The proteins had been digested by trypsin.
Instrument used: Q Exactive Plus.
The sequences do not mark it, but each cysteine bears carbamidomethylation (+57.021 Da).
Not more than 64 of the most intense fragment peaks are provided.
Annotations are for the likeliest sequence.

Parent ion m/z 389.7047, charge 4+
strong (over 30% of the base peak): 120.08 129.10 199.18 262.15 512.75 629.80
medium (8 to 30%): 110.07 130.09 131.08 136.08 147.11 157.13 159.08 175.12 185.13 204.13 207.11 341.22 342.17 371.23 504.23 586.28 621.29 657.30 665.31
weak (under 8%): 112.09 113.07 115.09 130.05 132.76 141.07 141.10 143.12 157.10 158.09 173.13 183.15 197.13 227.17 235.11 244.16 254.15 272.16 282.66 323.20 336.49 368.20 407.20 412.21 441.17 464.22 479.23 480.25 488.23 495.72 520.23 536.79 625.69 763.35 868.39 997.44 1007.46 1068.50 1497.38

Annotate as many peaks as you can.
175.12 y1 +R, 262.15 y2 +S, 520.23 y4 +EE, 657.30 y5 +H, 407.20 y6^2+ +R, 464.22 y7^2+ +N, 512.75 y8^2+ +P, 342.17 y8^3+, 586.28 y9^2+ +F, 629.80 y10^2+ +S, 665.31 y11^2+ +A, 227.17 b2 +LL, 158.09 y1-NH3, 1007.46 y8-NH3, 504.23 y8-NH3^2+, 199.18 a2, 131.08 int AS-CO, 141.07 int AS-H2O, 157.13 int LA-CO, 159.08 int AS, 185.13 int LA, 207.11 int SF-CO, 235.11 int SF, 254.15 int LAS-H2O, 272.16 int LAS, 368.20 int PNR, 763.35 int PNRHEE, 110.07 imm H, 112.09 imm R-NH3, 120.08 imm F

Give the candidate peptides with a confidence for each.
#1 LLASFPNRHEESR (99%)

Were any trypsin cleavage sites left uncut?
Yes, 1; the enzyme did not cut after R8.